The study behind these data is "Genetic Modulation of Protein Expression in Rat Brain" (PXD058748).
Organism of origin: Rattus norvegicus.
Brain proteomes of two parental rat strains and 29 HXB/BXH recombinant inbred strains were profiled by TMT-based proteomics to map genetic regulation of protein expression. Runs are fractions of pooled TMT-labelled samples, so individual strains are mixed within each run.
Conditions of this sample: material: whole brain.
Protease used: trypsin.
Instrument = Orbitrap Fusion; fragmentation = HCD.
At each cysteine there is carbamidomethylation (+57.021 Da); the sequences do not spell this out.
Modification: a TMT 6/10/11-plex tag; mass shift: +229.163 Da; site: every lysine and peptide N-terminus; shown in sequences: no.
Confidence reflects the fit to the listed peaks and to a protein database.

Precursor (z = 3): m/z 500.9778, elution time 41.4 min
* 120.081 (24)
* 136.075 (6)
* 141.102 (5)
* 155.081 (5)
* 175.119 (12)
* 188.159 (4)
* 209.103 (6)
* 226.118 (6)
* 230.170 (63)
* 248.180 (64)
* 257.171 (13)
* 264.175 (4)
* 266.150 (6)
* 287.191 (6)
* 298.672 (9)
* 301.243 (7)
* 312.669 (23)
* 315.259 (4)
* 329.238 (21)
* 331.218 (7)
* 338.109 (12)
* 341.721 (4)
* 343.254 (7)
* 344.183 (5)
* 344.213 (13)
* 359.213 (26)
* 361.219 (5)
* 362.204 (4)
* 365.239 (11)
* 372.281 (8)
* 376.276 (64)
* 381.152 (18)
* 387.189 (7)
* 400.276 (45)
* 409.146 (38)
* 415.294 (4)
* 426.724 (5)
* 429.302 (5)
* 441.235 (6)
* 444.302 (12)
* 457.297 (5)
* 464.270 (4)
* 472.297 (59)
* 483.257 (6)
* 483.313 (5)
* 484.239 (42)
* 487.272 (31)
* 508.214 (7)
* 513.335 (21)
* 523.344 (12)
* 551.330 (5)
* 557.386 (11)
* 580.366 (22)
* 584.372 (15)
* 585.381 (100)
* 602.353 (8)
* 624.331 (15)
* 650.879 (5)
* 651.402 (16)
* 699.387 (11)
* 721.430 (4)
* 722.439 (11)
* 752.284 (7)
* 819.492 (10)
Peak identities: y1 376.276 | y2 523.344 | y3 580.366 | y4 651.402 | y5 722.439 | y6 819.492 | b1 359.213 | b2 472.297 | b3 585.381 | a1 331.218 | a2 444.302 | a3 557.386 | internal-PPA 266.150 | imm. F 120.081 | intact tag 230.170
Top hit: ELLPPAAGFK [99%]
Backbone bonds with an ion: 9 of 9
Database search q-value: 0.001
Taxon: Rattus norvegicus
Measured neutral mass: 1499.912 Da